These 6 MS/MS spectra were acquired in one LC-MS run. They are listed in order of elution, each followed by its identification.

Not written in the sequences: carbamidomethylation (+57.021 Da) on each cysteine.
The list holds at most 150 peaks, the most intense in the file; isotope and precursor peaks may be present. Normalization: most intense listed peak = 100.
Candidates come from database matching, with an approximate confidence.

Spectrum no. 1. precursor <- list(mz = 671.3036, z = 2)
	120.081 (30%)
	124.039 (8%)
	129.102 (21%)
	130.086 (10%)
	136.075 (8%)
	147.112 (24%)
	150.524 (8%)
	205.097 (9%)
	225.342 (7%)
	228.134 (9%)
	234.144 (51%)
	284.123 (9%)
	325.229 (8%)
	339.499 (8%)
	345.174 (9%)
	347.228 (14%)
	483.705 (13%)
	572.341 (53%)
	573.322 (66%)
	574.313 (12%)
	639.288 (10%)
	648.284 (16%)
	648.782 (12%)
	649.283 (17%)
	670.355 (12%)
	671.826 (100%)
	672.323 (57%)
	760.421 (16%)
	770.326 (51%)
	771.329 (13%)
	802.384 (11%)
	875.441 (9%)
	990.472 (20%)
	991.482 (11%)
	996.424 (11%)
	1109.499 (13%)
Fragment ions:
ion	m/z
y5	572.341
y2	234.144
immonium F	120.081
y1	147.112
y1-H2O	129.102
y9	990.472
y7	760.421
y9 iso1	991.482
y1-NH3	130.086
y3-NH3	345.174
y8	875.441
b2	205.097
Best match: FGM(ox)DDSTPIQSK
How sure: 99%
Could also be: none in contention
Elemental formula: C56H88N14O22S
Calculated monoisotopic mass: 1340.5918 Da
Share of listed intensity explained: 35%
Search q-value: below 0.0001
From protein: Protein translocase subunit SecA (secA, A0ABM5M1H7)
Protein positions: 561-572

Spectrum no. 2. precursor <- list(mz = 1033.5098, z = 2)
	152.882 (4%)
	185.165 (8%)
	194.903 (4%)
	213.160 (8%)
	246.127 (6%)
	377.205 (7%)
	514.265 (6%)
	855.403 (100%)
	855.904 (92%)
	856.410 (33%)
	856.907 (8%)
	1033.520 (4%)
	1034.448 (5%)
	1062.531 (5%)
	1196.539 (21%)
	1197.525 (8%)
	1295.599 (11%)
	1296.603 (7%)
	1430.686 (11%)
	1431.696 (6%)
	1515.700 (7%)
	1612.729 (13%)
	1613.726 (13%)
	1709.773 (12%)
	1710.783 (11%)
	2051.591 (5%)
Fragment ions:
ion	m/z
y16++	855.403
y16++ iso1	855.904
y16++ iso2	856.410
y11	1196.539
y15	1612.729
y15 iso1	1613.726
y16	1709.773
y16 iso1	1710.783
y12	1295.599
b15-H2O	1430.686
a2	185.165
y16++ iso3	856.907
b2	213.160
y12 iso1	1296.603
y14	1515.700
y3	377.205
b15-H2O iso1	1431.696
int. PPGYV	514.265
Best match: LVGSPPGYVGYDEGGQLTEK
How sure: 90%
Could also be: none in contention
Elemental formula: C92H140N22O32
Calculated monoisotopic mass: 2065.0004 Da
Share of listed intensity explained: 90%
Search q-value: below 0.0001
From protein: ClpC (BATR1942_19040, A0ABN3ZFB9)
Protein positions: 586-605

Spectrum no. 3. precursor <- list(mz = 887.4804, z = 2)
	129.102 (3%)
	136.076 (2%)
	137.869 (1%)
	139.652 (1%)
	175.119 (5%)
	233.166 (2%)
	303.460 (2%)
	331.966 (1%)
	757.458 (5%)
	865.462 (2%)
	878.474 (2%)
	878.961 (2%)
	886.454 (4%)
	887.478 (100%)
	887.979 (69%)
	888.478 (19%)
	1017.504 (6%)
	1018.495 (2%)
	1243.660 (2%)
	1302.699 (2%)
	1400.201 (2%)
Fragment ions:
ion	m/z
p++	887.478
p++ iso1	887.979
p++ iso2	888.478
b9	1017.504
y6	757.458
y1	175.119
p-H2O++	878.474
b11	1243.660
y11	1302.699
p-NH3++	878.961
Best match: AMLRDLTTDLIINER
How sure: 90%
Could also be: none in contention
Elemental formula: C75H132N22O25S
Calculated monoisotopic mass: 1772.9455 Da
Share of listed intensity explained: 90%
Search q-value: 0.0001
From protein: Large ribosomal subunit protein bL17 (rplQ, A0ABN3ZHH9)
Protein positions: 15-29

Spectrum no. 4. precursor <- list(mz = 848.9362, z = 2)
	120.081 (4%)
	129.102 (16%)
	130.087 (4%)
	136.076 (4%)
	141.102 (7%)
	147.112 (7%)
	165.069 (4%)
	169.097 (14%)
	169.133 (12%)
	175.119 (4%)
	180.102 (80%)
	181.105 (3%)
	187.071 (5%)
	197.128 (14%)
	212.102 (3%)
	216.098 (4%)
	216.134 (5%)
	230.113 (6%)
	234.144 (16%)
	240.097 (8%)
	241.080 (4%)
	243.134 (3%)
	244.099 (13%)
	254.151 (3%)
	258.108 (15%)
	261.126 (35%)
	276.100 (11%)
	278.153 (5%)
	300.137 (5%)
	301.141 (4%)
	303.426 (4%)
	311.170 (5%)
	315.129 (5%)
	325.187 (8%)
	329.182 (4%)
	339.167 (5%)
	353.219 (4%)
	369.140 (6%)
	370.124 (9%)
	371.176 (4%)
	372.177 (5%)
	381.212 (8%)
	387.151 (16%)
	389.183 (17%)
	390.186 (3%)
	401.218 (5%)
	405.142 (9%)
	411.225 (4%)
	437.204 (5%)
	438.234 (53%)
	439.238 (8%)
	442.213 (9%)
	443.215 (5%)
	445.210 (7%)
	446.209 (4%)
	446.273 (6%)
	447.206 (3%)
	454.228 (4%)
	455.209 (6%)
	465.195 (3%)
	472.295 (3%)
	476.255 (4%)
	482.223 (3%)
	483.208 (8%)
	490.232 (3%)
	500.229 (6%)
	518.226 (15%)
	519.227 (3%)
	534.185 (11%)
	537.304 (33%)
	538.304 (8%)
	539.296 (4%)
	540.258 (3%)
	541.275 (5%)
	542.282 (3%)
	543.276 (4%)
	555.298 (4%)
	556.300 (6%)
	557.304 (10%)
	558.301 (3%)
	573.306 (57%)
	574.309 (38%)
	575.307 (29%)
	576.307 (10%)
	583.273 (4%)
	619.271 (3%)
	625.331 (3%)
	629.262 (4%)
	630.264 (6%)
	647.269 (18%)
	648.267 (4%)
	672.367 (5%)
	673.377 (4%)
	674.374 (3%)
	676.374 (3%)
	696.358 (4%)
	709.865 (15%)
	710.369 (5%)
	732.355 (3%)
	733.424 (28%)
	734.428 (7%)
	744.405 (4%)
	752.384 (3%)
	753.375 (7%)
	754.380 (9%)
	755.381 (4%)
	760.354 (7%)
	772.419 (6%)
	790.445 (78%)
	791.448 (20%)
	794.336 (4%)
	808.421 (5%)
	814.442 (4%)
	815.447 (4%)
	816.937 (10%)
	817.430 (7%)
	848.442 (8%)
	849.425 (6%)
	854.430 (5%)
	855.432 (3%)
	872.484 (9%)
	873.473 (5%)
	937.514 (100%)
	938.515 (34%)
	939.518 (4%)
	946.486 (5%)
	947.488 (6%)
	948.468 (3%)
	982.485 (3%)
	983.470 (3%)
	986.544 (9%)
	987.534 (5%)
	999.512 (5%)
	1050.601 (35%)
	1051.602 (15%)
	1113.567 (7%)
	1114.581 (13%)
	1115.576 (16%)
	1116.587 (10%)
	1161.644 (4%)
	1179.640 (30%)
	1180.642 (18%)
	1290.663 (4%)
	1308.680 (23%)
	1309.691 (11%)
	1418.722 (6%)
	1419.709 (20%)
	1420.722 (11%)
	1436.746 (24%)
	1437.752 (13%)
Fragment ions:
ion	m/z
y9	937.514
y8	790.445
y4	438.234
y10	1050.601
b2	261.126
y9 iso1	938.515
y5	537.304
y11	1179.640
y7	733.424
y13	1436.746
y12	1308.680
y13-NH3	1419.709
y8 iso1	791.448
b5	647.269
y11 iso1	1180.642
b3	389.183
int. QEE	387.151
y2	234.144
y1-H2O	129.102
b4	518.226
y10 iso1	1051.602
int. QE	258.108
y13-H2O++	709.865
b2-CH4SO	197.128
y13 iso1	1437.752
y12 iso1	1309.691
y13-NH3 iso1	1420.722
int. M(ox)QEE	534.185
int. M(ox)Q	276.100
p-CH4SO++	816.937
int. M(ox)QE	405.142
y4 iso1	439.238
b3-CH4SO	325.187
y3	381.212
int. QE-H2O	240.097
y5 iso1	538.304
b6	760.354
y1	147.112
y7 iso1	734.428
int. QE-CO	230.113
y13-H2O	1418.722
int. QEE-H2O	369.140
y13-H2O++ iso1	710.369
y2-H2O	216.134
int. FGPV	401.218
int. EEI	372.177
b6-CH4SO	696.358
y1-NH3	130.087
b5 iso1	648.267
immonium F	120.081
y9 iso2	939.518
b5-H2O	629.262
b4-CH4SO	454.228
b5-CH4SO	583.273
y12-H2O	1290.663
int. GPVV	353.219
b3-H2O	371.176
int. GPV	254.151
a5	619.271
a6	732.355
int. EI	243.134
a4	490.232
b4 iso1	519.227
b3 iso1	390.186
Best match: LM(ox)QEEIFGPVVGFSK
How sure: 99%
Could also be: none in contention
Elemental formula: C78H121N17O23S
Calculated monoisotopic mass: 1695.8542 Da
Share of listed intensity explained: 58%
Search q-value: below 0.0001
From protein: 1-pyrroline-5-carboxylate dehydrogenase (rocA, A0ABM5M4L2)
Protein positions: 412-426

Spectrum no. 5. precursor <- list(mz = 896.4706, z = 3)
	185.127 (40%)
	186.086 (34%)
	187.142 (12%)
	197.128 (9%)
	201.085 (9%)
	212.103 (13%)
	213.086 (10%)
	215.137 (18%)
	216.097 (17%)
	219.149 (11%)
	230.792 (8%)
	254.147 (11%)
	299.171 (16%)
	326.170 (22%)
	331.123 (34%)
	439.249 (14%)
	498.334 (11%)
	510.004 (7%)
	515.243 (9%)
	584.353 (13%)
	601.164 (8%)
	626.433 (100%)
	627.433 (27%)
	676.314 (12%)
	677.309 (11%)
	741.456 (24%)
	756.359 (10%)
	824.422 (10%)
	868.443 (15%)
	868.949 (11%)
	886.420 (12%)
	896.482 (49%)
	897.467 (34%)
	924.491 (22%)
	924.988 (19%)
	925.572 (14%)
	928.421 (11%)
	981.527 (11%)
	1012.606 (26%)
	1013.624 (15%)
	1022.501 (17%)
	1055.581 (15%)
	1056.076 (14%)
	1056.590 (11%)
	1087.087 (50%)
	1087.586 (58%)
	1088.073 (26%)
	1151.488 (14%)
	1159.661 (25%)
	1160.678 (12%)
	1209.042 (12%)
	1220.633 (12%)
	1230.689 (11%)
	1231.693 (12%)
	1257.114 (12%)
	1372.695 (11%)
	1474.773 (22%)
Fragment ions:
ion	m/z
y5	626.433
y19++ iso1	1087.586
y19++	1087.087
b2	185.127
int. TND	331.123
y5 iso1	627.433
y9	1012.606
y10	1159.661
y6	741.456
y16++	924.491
y13	1474.773
int. PDI	326.170
y16++ iso1	924.988
y8	925.572
int. PDIL	439.249
y11 iso1	1231.693
y11	1230.689
b5	515.243
Best match: ALTNDPDILLM(ox)DEAFSALDPLIRK
How sure: 90%
Could also be: none in contention
Elemental formula: C119H195N29O39S
Calculated monoisotopic mass: 2686.3888 Da
Share of listed intensity explained: 48%
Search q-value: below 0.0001
From protein: Quaternary amine transport ATP-binding protein (BATR1942_20135, A0ABM5M468)
Protein positions: 183-206

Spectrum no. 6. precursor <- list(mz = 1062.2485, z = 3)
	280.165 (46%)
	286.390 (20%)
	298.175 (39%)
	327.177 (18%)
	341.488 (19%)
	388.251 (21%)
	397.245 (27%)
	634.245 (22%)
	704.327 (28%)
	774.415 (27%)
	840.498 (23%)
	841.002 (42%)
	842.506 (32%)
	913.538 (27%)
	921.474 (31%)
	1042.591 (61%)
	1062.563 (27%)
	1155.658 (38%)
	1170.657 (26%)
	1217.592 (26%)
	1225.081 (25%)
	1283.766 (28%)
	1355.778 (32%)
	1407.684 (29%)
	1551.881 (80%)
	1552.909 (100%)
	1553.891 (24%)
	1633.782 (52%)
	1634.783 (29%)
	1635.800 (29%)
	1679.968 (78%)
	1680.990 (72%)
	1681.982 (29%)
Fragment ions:
ion	m/z
y15	1551.881
y10	1042.591
b15	1633.782
int. PVT-H2O	280.165
int. PVT	298.175
y11	1155.658
y13	1355.778
y8	842.506
b8	921.474
b15 iso1	1634.783
b13	1407.684
b15 iso2	1635.800
b13++	704.327
y9	913.538
b7	774.415
b11-H2O	1217.592
y3	388.251
Best match: KIGM(ox)TQVFAENGDLIPVTVIEAAANVVLQK
How sure: 90%
Could also be: none in contention
Elemental formula: C142H238N36O44S
Calculated monoisotopic mass: 3183.7213 Da
Share of listed intensity explained: 52%
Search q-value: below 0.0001
From protein: Large ribosomal subunit protein uL3 (rplC, A0ABN3ZFE3)
Protein positions: 9-38

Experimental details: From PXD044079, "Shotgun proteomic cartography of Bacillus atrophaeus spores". The sample was prepared from Bacillus atrophaeus ATCC 9372. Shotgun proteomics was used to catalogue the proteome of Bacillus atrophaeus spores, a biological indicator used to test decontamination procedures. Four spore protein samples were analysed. Recorded for this sample: strain: ATCC 9372; material: spores; extract: SDS-PAGE single band, trypsin digest. Proteins were proteolysed with trypsin. Measurements were performed with Q Exactive HF as the instrument.